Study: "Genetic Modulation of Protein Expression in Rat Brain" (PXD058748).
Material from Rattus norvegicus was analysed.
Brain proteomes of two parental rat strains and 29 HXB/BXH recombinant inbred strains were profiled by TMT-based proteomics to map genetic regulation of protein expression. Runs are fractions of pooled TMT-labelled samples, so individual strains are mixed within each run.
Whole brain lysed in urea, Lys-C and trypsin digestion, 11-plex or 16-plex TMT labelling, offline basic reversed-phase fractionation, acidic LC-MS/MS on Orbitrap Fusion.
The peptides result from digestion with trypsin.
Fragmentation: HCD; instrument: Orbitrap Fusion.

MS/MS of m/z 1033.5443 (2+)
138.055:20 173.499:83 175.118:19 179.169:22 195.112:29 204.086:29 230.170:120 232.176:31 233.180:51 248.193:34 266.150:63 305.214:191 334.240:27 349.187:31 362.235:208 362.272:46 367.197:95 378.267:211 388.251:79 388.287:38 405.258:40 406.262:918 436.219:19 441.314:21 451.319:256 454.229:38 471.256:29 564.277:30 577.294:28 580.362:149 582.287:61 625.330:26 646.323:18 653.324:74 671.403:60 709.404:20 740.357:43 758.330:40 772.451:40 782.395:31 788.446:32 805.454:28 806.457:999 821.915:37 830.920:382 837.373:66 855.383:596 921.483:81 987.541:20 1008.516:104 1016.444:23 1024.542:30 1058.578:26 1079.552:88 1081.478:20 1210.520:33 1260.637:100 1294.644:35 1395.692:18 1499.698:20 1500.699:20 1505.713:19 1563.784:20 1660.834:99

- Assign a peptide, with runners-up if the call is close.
  [TMTpro]-TPPATSQASDPEEK[TMTpro]
Certainty: 99%

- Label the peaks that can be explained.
    195.112 PP internal
  266.150 PPA internal
  305.214 whole tag
  367.197 PPAT internal
  378.267 a1
  406.262 b1
  451.319 y1
  454.229 PPATS internal
  580.362 y2
  582.287 PPATSQ internal
  671.403 b4
  709.404 y3
  772.451 b5
  782.395 y12^2+
  788.446 y4-H2O
  806.457 y4
  821.915 y13-H2O^2+
  830.920 y13^2+
  921.483 y5
  987.541 b7
  1008.516 y6
  1024.542 precursor-H2O^2+
  1058.578 b8
  1079.552 y7
  1260.637 b10
  1294.644 y9
  1395.692 y10
  1563.784 y12
  1660.834 y13

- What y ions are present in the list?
  y1, y2, y3, y4, y5, y6, y7, y9, y10, y12 and y13.